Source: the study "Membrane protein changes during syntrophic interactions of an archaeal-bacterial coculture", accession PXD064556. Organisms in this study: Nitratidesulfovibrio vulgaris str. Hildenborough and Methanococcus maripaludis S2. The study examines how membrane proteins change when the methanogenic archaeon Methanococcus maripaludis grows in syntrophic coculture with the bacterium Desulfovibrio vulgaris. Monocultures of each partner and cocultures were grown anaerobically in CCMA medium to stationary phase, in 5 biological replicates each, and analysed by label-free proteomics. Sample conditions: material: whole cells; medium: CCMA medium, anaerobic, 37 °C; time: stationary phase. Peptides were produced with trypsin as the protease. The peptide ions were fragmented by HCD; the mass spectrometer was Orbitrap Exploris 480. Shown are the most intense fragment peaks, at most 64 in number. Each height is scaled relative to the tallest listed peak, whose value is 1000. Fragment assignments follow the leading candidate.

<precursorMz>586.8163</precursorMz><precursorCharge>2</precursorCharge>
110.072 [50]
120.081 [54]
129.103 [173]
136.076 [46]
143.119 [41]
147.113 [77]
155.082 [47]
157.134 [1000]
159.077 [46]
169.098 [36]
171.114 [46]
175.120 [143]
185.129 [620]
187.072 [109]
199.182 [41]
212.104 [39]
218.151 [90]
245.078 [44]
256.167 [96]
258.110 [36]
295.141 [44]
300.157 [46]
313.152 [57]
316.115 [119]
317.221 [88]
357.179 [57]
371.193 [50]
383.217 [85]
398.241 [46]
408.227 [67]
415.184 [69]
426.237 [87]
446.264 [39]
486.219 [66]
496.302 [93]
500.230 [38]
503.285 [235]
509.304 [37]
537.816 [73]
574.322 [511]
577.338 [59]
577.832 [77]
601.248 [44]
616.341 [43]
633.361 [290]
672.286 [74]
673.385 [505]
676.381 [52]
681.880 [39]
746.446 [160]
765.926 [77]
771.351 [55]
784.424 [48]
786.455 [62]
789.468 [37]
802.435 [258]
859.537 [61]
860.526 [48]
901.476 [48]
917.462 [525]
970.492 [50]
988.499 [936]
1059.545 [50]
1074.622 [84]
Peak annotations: y1 = 147.113, y2 = 218.151, y3 = 317.221, y4 = 446.264, y5 = 503.285, y6 = 574.322, y7 = 673.385, y8 = 802.435, y9 = 917.462, y10 = 988.499, b2 = 185.129, b3 = 256.167, b4 = 371.193, y1-H2O = 129.103, y8-H2O = 784.424, y10-H2O = 970.492, a2 = 157.134, int(VA-CO) = 143.119, int(AD-CO) = 159.077, int(VA) = 171.114, int(AD) = 187.072, int(DE) = 245.078, int(AGE) = 258.110, int(LAD) = 300.157, int(ADE) = 316.115, int(EVAG) = 357.179, int(ADEV) = 415.184
First choice: ALADEVAGEVAK (confidence 99%)
Precursor error: +8.2 ppm | Protein: Uncharacterized protein (DVU_0993, Q72DD6) | Taxon: Nitratidesulfovibrio vulgaris | Measured neutral mass: 1171.618 Da | Order not fixed by the main ion series: A1-L2